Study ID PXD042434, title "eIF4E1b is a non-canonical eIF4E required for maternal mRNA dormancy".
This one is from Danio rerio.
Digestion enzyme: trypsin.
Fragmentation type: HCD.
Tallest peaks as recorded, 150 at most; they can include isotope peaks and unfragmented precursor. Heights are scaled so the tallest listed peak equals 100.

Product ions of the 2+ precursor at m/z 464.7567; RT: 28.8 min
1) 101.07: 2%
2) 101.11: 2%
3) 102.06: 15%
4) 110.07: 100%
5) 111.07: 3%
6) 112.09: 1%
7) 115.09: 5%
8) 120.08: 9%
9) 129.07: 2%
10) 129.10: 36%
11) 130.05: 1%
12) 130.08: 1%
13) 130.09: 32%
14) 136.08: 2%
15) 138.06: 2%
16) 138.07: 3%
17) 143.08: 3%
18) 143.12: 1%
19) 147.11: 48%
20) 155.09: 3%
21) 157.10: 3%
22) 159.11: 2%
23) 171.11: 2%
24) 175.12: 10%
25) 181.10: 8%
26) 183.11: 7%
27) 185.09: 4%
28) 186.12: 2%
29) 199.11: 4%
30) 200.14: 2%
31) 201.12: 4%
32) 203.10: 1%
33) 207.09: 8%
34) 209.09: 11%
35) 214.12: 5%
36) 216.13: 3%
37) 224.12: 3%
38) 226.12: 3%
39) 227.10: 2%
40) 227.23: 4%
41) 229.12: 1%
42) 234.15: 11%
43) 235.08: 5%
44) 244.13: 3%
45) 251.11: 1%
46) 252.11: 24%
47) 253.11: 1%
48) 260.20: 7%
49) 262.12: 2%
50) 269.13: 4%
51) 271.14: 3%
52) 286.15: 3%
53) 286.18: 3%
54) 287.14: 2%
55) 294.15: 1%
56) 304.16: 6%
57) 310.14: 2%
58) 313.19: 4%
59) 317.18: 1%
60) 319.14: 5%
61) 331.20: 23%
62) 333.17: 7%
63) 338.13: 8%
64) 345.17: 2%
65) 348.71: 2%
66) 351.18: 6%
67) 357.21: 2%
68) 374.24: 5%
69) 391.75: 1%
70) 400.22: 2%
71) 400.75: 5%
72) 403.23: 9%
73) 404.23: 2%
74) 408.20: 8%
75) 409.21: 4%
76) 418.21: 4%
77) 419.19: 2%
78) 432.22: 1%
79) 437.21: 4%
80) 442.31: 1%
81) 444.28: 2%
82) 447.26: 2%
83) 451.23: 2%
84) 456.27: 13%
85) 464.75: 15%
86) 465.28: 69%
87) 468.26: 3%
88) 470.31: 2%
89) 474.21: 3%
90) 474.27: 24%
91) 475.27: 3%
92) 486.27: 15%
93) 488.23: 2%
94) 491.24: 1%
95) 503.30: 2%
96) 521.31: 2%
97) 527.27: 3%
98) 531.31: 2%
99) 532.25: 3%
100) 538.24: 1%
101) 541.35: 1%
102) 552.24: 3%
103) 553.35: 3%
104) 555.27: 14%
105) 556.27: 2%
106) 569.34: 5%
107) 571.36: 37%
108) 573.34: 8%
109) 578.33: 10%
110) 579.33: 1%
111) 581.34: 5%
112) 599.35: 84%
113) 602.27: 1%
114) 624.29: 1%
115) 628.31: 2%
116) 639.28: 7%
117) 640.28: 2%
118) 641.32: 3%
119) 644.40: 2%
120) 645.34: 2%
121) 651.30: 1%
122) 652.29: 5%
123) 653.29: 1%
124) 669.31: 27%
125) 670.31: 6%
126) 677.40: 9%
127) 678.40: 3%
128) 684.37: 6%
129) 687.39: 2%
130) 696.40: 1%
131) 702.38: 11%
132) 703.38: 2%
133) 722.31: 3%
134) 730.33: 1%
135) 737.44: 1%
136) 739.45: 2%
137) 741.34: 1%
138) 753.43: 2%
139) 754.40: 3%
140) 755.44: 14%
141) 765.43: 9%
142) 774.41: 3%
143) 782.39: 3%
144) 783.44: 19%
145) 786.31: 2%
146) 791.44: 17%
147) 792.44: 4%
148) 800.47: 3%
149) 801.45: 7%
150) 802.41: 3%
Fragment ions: 147.11 = y1 +K, 260.20 = y2 +I, 374.24 = y3 +N, 521.31 = y4 +F, 578.33 = y5 +G, 677.40 = y6 +V, 791.44 = y7 +N, 252.11 = b2 +HN, 351.18 = b3 +V, 408.20 = b4 +G, 555.27 = b5 +F, 669.31 = b6 +N, 782.39 = b7 +I, 129.10 = y1-H2O, 130.09 = y1-NH3, 357.21 = y3-NH3, 503.30 = y4-H2O, 774.41 = y7-NH3, 235.08 = b2-NH3, 333.17 = b3-H2O, 538.24 = b5-NH3, 651.30 = b6-H2O, 652.29 = b6-NH3, 224.12 = a2, 527.27 = a5, 641.32 = a6, 754.40 = a7, 464.75 = precursor^2, 271.14 = int NVG, 319.14 = int GFN, 418.21 = int NVGF, 432.22 = int GFNI, 101.11 = imm. K, 110.07 = imm. H, 120.08 = imm. F, 111.07 = imm. H isotope, 253.11 = b2 isotope, 556.27 = b5 isotope, 579.33 = y5 isotope, 653.29 = b6-NH3 isotope, 670.31 = b6 isotope, 678.40 = y6 isotope, 792.44 = y7 isotope
Likeliest peptide: HNVGFNIK, 99%
PTMs: none | Theoretical neutral mass: 927.4926 Da | From protein: Elongation factor 1-alpha (eef1a1l3, Q7ZWA1) | Position in protein: 331-338 | Measured neutral mass: 927.499 Da